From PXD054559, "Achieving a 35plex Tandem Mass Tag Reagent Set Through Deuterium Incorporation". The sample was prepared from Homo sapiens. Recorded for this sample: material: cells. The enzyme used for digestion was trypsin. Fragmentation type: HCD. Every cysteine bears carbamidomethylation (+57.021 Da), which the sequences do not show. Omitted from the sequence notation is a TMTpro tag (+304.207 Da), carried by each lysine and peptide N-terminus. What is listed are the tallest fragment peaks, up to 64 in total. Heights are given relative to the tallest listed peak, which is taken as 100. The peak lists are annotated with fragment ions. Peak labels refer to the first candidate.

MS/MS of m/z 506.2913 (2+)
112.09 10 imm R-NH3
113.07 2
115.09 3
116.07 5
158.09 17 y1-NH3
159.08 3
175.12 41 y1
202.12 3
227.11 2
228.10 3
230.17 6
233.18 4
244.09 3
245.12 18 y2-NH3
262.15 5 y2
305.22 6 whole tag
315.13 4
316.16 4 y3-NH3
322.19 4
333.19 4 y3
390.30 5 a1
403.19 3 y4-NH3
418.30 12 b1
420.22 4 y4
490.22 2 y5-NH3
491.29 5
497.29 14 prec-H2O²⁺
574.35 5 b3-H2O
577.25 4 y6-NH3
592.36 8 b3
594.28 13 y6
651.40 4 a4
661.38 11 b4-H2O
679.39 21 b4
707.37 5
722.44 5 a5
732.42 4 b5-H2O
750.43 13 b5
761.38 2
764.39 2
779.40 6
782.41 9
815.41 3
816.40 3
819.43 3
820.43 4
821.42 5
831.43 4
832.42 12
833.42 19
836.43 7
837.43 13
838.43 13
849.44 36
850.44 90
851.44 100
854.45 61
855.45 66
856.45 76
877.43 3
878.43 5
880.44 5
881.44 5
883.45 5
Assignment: LSSSASR
Reliability: 0.95
Not ruled out: none
Modifications: only the fixed ones | Precursor error: -0.1 ppm | Bond coverage: 5 of 6 | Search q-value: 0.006